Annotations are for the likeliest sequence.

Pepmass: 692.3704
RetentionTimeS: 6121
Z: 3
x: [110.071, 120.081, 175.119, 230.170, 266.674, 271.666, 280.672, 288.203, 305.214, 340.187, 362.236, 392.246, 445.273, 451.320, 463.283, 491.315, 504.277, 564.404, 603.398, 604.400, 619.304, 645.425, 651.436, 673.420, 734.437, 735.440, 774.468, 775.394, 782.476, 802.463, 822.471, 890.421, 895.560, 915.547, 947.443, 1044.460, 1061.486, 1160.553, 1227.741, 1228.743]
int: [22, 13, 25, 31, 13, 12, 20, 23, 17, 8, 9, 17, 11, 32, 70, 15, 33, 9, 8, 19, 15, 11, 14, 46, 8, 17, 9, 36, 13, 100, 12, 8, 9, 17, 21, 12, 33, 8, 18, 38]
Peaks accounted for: y1 +R 175.12, y2 +I 288.20, y4 +SE 504.28, y5 +D 619.30, y7 +GV 775.39, y8 +D 890.42, y9 +G 947.44, y10 +N 1061.49, y11 +V 1160.55, b1 +(+304.21)-G 362.24, b2 +T 463.28, b4 +PL 673.42, b5 +E 802.46, b6 +L 915.55, y10-NH3 1044.46, b2-H2O 445.27, a4 645.43, a5 774.47, internal PLE 340.19, intact tag 305.21
Ranked matches:
1. (+304.21)-GTPLELVNGDGVDSEIR (confident, 99%)
Modified residues: a TMTpro tag on the N-terminus | Precursor mass error: +1.3 ppm | Matched intensity: 60% | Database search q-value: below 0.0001 | Precursor neutral mass: 2074.089 Da

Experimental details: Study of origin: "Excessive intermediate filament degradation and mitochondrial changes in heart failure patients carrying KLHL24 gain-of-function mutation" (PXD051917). Taxonomy: Homo sapiens. The peptides come from proteins digested with trypsin. These are HCD spectra acquired on Orbitrap Exploris 480.